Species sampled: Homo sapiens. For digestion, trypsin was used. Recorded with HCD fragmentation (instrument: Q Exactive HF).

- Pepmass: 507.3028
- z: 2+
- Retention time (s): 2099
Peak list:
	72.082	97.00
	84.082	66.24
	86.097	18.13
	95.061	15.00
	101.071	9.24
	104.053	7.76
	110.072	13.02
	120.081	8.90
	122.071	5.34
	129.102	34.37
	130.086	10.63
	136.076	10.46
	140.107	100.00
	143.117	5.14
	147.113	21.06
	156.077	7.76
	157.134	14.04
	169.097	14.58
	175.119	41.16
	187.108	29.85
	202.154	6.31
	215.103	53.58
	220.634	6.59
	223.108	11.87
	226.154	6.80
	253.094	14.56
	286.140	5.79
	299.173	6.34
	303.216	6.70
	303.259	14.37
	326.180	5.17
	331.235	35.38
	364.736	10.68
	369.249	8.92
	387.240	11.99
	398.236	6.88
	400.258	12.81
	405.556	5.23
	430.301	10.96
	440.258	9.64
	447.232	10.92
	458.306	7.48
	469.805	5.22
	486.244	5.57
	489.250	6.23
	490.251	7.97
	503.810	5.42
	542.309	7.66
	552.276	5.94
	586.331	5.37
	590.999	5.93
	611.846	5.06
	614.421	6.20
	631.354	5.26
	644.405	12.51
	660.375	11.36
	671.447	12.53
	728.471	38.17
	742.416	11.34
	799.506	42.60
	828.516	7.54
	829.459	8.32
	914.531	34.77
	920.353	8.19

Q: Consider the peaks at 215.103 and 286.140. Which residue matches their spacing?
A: The residue mass of alanine (A) is 71.037, which matches the gap of 71.037.

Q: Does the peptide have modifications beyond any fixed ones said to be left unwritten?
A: Yes. Present: propionylation on K6 and propionylation on K8.

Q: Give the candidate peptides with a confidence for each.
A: VDAGGK[Propionyl]VK[Propionyl]K
Conf.: fairly high

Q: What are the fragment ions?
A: V immonium 72.082 | K-NH3 immonium 84.082 | y1-H2O+ 129.102 | y1-NH3+ 130.086 | y1+ 147.113 | a2+ 187.108 | b2+ 215.103 | b3+ 286.140 | internal GGK[Propionyl] 299.173 | y2+ 331.235 | y6++ 364.736 | y7++ 400.258 | y3+ 430.301 | y4+ 614.421 | y5+ 671.447 | y6+ 728.471 | y7+ 799.506 | y8+ 914.531

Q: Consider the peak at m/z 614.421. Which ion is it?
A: The annotation at m/z 614.421 is y4+, which stands for the last 4 residues (KVKK), charge 1+.

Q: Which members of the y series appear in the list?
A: y1, y2, y3, y4, y5, y6, y7 and y8.